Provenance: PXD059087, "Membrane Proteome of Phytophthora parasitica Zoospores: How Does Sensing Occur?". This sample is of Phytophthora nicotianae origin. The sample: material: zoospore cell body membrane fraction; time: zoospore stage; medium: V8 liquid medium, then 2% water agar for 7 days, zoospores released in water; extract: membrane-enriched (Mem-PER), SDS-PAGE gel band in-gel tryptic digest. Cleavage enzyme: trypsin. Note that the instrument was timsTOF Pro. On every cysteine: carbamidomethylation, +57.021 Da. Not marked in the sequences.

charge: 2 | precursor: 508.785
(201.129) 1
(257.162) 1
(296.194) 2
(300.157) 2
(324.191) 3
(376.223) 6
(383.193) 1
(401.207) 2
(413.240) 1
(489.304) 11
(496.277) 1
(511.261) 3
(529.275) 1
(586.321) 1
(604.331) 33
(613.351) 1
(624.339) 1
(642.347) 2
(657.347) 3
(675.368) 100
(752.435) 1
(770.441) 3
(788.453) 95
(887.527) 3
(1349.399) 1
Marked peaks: y2-H2O (257.162) | internal IAD (300.157) | b3-H2O (324.191) | y3 (376.223) | internal ADLT (401.207) | b4 (413.240) | y4 (489.304) | y5-H2O (586.321) | y5 (604.331) | y6 (675.368) | y7-H2O (770.441) | y7 (788.453) | y8 (887.527)
Match: EVIADLTQK (0.99)
Formula: C44H77N11O16
Theoretical neutral mass: 1015.5550 Da
Cleavages seen: 6 of 8
Measured neutral mass: 1015.555 Da